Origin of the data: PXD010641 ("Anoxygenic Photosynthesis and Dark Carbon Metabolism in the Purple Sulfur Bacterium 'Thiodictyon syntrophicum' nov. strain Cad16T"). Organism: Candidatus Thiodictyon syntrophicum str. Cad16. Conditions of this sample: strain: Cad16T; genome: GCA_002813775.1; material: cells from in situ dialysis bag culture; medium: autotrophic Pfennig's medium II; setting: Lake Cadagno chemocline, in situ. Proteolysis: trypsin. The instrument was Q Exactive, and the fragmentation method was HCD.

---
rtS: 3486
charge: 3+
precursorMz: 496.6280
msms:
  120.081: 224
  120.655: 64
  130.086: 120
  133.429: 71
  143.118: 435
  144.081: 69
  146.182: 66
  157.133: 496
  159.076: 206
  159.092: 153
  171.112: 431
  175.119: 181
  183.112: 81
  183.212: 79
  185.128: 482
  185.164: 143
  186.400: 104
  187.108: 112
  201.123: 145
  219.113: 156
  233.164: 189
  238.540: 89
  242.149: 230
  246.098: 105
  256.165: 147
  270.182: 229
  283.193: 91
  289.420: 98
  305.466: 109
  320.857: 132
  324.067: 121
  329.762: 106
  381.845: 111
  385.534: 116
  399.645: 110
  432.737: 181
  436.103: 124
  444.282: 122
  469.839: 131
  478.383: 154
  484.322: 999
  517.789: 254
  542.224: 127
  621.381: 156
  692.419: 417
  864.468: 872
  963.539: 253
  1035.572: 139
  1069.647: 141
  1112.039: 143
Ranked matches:
1. VGLAIAVGDAHPLVR 0.99
Formula: C67H114N20O18
Calculated mass: 1486.8620 Da
Error: +0.1 ppm
Bond coverage: 8 of 14
From protein: 3-deoxy-D-manno-octulosonate 8-phosphate phosphatase KdsC (THSYN_02055, A0A2K8U496)
Species: Candidatus Thiodictyon
Observed mass: 1486.862 Da
Fragment matches:
- 175.119: y1
- 242.149: int(GLA)
- 256.165: int(AIA)
- 270.182: b3
- 432.737: y8^2
- 484.322: y4
- 517.789: y10^2
- 621.381: y5
- 692.419: y6
- 864.468: y8
- 963.539: y9